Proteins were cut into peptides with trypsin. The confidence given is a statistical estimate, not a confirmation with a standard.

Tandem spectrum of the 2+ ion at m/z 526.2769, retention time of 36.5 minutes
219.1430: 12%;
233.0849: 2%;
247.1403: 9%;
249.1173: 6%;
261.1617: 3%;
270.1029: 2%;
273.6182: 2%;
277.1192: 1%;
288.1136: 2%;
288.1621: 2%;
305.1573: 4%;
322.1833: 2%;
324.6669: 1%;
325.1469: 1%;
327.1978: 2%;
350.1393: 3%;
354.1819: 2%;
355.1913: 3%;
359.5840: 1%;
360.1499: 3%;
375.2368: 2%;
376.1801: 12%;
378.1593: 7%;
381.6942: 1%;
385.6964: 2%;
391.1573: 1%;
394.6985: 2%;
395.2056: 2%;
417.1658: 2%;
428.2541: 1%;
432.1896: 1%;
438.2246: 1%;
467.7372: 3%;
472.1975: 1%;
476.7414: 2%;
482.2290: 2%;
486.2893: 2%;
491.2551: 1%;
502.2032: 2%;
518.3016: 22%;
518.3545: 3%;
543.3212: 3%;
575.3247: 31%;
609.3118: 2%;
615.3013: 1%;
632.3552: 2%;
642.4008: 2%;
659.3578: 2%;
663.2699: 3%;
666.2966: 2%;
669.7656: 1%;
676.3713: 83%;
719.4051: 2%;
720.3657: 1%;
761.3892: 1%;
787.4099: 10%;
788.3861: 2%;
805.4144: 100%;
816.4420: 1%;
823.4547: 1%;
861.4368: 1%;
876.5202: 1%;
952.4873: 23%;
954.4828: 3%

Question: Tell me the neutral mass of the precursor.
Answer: Subtract 1.00728 from the m/z and multiply the result by 2: 1050.539 Da.

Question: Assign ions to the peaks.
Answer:
y2 +FR	322.1833
y4 +PV	518.3016
y5 +G	575.3247
y5 2+	288.1621
y6 +T	676.3713
y7 +E	805.4144
y8 +F	952.4873
y8 2+	476.7414
b2 +VF	247.1403
b3 +E	376.1801
y2-NH3	305.1573
y7-H2O	787.4099
y7-NH3	788.3861
y7-NH3 2+	394.6985
y8-H2O 2+	467.7372
a2	219.1430
int ETG-H2O	270.1029
int ETG	288.1136
int TGPV	355.1913
int FET-H2O	360.1499
int FET	378.1593

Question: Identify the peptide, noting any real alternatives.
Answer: {"VFETGPVFR": "99%"}